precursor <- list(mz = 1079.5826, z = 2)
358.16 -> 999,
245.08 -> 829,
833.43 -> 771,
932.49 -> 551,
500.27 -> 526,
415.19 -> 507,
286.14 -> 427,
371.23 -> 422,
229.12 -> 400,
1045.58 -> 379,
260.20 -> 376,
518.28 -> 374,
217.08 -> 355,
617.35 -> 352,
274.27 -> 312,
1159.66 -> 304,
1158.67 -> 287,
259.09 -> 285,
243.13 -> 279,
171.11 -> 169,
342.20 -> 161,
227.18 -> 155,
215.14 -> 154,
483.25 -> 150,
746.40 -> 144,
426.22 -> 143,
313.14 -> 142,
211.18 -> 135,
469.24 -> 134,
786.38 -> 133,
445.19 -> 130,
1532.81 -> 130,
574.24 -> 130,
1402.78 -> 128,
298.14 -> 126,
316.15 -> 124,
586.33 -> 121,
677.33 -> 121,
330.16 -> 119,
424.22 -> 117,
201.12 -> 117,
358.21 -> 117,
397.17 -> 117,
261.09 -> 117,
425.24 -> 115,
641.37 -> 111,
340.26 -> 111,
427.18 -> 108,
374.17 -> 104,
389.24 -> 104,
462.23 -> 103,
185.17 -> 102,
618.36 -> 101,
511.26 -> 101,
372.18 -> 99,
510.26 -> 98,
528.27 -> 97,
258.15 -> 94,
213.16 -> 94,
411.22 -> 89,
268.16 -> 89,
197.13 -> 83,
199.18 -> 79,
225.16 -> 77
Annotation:
- 358.16: int. IDE
- 245.08: int. DE
- 833.43: y7
- 932.49: y8
- 500.27: y4-H2O
- 415.19: b4
- 286.14: b3
- 371.23: y3-H2O
- 229.12: int. ID
- 1045.58: y9
- 260.20: y2
- 518.28: y4
- 217.08: int. SE
- 617.35: y5
- 1158.67: y10
- 259.09: int. EE
- 243.13: int. EL
- 171.11: b2
- 342.20: int. ELV
- 227.18: int. IL
- 215.14: int. EL-CO
- 746.40: y6
- 445.19: int. SEVE
- 1402.78: y12
- 298.14: int. VSE-H2O
- 316.15: int. VSE
- 201.12: int. ID-CO
- 397.17: b4-H2O
- 261.09: int. EM
- 340.26: int. ILL
- 374.17: int. EMI
- 389.24: y3
- 185.17: int. LV-CO
- 372.18: int. EEL
- 510.26: b5-H2O
- 528.27: b5
- 258.15: a3
- 213.16: int. LV
- 199.18: int. IL-CO
Putative IDs:
1. GIDELVEMILLVSEVEELK - 0.99
PTMs: none; Mass error: +0.7 ppm; Intensity explained: 77%; Cleavages seen: 14 of 18; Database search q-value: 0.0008; Protein match: Translation initiation factor IF-2 (infB, P17889); Protein positions: 368-386; Residues whose order the peaks leave open: G1-I2, V6-E7, M8-I9, L18-K19

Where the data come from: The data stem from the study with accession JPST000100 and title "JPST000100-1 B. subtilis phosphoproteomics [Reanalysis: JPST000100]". The material is from Bacillus subtilis. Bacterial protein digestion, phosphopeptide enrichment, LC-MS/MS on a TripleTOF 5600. Experimental condition: extract: phosphopeptide enrichment. Protease used: trypsin. The mass spectrometer was TripleTOF 5600.